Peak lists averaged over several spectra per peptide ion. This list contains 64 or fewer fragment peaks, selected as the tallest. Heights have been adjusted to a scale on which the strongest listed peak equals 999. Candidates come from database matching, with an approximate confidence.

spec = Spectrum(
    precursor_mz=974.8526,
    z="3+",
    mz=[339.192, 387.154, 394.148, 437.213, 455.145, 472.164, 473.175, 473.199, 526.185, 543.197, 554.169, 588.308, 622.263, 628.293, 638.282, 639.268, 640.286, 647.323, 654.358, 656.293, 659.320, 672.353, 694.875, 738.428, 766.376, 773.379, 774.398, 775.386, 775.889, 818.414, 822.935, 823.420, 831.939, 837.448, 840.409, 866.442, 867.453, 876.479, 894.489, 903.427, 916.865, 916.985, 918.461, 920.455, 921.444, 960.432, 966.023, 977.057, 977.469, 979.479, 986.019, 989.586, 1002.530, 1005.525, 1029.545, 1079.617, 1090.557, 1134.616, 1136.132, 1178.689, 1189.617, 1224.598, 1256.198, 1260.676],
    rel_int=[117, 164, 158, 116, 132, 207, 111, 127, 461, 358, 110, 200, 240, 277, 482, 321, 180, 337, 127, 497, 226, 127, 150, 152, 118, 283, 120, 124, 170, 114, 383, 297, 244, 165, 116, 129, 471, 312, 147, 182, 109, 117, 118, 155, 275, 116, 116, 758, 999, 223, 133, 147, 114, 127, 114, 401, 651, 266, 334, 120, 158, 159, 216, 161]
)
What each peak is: y5 = 588.308 | y6 +A = 659.320 | y7 +N = 773.379 | y8 +F = 920.455 | y9 +G = 977.469 | y10 +I = 1090.557 | y11 +V = 1189.617 | y12 +A = 1260.676 | b6 = 472.164 | b7 +A = 543.197 | b8 +L = 656.293 | b10 +PL = 866.442 | b17++ = 775.386 | b18++ +L = 831.939 | b19++ +A = 867.453 | b20++ +V = 916.985 | y8-NH3 = 903.427 | y9-NH3 = 960.432 | b6-NH3 = 455.145 | b7-NH3 = 526.185 | b8-H2O = 638.282 | b8-NH3 = 639.268 | b17-H2O++ = 766.376 | b18-H2O++ = 822.935 | b18-NH3++ = 823.420 | a8 = 628.293 | b6 isotope = 473.175 | b17++ isotope = 775.889
Hits:
1) NDGGAGALPLSKPNVASLAVIGFNANDAIR, probability 0.90
Mods: none
Calculated monoisotopic mass: 2921.5359 Da
Share of listed intensity explained: 54%
Residues whose order the peaks leave open: N1-G6, P9-L10, S11-S17, N26-R30

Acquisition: The analysed material came from Zea mays. Fragmentation | CID.